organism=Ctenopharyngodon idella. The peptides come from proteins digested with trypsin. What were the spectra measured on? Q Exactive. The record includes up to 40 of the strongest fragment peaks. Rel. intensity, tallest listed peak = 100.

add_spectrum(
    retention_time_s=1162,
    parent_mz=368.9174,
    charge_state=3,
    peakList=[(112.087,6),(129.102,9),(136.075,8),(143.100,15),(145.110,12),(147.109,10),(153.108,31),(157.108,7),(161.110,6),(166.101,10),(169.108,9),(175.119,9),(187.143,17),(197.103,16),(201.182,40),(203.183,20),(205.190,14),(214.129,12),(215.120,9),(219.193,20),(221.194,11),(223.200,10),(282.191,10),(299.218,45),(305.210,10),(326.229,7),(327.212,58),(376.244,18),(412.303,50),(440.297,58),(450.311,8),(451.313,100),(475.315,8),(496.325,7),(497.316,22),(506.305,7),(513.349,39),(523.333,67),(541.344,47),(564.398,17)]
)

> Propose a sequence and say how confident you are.
RGILTLK[iTRAQ8plex] (99%)

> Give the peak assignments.
451.31 → y1 +K[iTRAQ8plex]
564.40 → y2 +L
214.13 → b2 +RG
327.21 → b3 +I
440.30 → b4 +L
541.34 → b5 +T
197.10 → b2-17
523.33 → b5-18
299.22 → a3
412.30 → a4
513.35 → a5
112.09 → immonium R-17
305.21 → whole tag

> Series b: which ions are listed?
b2, b3, b4 and b5.

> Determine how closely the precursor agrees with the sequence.
Computed m/z 368.9184, giving -2.7 ppm error.